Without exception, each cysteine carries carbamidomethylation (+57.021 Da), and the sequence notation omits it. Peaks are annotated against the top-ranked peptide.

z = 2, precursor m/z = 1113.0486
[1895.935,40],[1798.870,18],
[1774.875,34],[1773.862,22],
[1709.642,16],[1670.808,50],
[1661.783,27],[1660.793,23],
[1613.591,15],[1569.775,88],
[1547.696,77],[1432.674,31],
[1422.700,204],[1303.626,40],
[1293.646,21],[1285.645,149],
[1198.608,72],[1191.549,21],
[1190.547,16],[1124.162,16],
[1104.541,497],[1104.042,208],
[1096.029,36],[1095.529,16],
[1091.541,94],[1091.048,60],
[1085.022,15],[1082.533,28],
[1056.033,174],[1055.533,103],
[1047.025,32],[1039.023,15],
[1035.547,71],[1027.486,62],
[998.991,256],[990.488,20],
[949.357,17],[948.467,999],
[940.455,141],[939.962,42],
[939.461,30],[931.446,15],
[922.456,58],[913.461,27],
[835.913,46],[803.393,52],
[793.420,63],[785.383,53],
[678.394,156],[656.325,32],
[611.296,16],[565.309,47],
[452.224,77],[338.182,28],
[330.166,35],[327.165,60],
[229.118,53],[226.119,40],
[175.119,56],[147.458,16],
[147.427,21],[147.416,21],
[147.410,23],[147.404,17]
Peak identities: 175.119: y1; 338.182: y2; 452.224: y3; 565.309: y4; 678.394: y5; 793.420: y6; 922.456: y7; 1035.547: y8; 1198.608: y9; 1285.645: y10; 1422.700: y11; 1569.775: y12; 785.383: y12²⁺; 1670.808: y13; 835.913: y13²⁺; 1798.870: y14; 1895.935: y15; 948.467: y15²⁺; 998.991: y16²⁺; 1055.533: y17²⁺; 229.118: b2; 330.166: b3; 656.325: b6; 803.393: b7; 940.455: b8; 1027.486: b9; 1190.547: b10; 1303.626: b11; 1432.674: b12; 1547.696: b13; 1660.793: b14; 1773.862: b15; 939.461: y15-H2O²⁺; 939.962: y15-NH3²⁺; 1047.025: y17-NH3²⁺; 1104.042: precursor-H2O²⁺; 1104.541: precursor-NH3²⁺; 226.119: int. PQ; 327.165: int. TPQ; 611.296: int. PQTFH; 1056.033: y17²⁺ iso1; 1191.549: b10 iso1; 1661.783: b14 iso1; 1774.875: b15 iso1
Top hit: DITPQTFHSYLEDIINYR
Assignment confidence: confident
Modifications: none
Molecular formula: C101H149N25O32
Share of listed intensity explained: 90%
Cleavages seen: 17 of 17
Precursor neutral mass: 2224.083 Da
Stretches of unproven order: none

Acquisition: Recorded for this sample: run type: standard. The data were collected using HCD fragmentation. Sample: chemically synthesised peptides.